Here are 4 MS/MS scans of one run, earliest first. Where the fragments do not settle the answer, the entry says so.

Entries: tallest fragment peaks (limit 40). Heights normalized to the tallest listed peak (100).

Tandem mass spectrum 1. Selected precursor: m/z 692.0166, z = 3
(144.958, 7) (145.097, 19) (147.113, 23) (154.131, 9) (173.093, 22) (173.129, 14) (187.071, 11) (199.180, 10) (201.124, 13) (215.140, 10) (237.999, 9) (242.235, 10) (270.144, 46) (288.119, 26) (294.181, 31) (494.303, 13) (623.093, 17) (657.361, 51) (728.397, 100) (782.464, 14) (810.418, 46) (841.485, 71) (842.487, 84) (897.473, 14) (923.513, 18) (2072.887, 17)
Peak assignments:
ion	m/z
y_1	147.113
y_2	294.181
y_4	494.303
y_5	657.361
y_6	728.397
y_7	841.485
b_2	173.093
b_3	288.119
y_8-NH3	923.513
a_2	145.097
internal TV-CO	173.129
internal AD	187.071
internal TV	201.124
Candidate: TADAAGDGTTTATVLAYSIFK - high, 90%
Mass error: +0.7 ppm; From protein: Chaperonin GroEL (groEL, P42383)

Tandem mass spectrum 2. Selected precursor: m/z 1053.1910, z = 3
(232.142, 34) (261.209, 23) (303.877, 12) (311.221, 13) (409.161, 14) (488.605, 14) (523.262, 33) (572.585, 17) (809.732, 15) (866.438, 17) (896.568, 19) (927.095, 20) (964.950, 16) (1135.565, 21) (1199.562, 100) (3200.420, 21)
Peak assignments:
ion	m/z
y_2	232.142
y_4	523.262
y_10	1199.562
Candidate: ALALGASSVMIGSLLAGTEESPGDFM[Oxidation]IYQGR - low, 60%

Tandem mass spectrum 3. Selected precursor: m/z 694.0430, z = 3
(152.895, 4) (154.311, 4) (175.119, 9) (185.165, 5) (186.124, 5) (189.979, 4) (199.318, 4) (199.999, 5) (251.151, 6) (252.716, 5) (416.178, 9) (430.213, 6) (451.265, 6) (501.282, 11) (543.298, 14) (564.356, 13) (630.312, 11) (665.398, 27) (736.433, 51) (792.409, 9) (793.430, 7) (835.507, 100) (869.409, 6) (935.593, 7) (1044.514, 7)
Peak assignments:
ion	m/z
y_1	175.119
y_3	451.265
y_4	564.356
y_5	665.398
y_6	736.433
y_7	835.507
b_5	543.298
a_2	185.165
Candidate: VLC[Carbamidomethyl]AVSGGVDSTVVATLLYR - high, 90%
Mass error: +1.8 ppm; From protein: GMP synthase [glutamine-hydrolyzing] (guaA, A0ABD6HIP0)

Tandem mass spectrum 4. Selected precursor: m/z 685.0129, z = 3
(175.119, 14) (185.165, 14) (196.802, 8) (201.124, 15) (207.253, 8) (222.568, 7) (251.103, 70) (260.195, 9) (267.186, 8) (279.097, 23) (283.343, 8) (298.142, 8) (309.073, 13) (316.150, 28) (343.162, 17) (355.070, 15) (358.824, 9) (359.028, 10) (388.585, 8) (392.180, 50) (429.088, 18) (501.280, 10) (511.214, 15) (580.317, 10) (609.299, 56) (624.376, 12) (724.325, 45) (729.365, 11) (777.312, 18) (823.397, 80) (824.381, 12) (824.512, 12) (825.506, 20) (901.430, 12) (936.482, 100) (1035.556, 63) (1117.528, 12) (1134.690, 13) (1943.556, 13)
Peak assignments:
ion	m/z
y_1	175.119
y_5	609.299
y_6	724.325
y_7	823.397
y_8	936.482
y_9	1035.556
b_2	279.097
b_3	392.180
a_2	251.103
internal NEV	343.162
Candidate: DYIVANNEVVIVDEFTGR - high, 90%
Mass error: +0.2 ppm; From protein: Protein translocase subunit SecA (secA, O25475)

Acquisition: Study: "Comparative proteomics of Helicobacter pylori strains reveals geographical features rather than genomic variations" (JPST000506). Recorded for this sample: organism: Helicobacter pylori. Proteins were subjected to digestion with trypsin.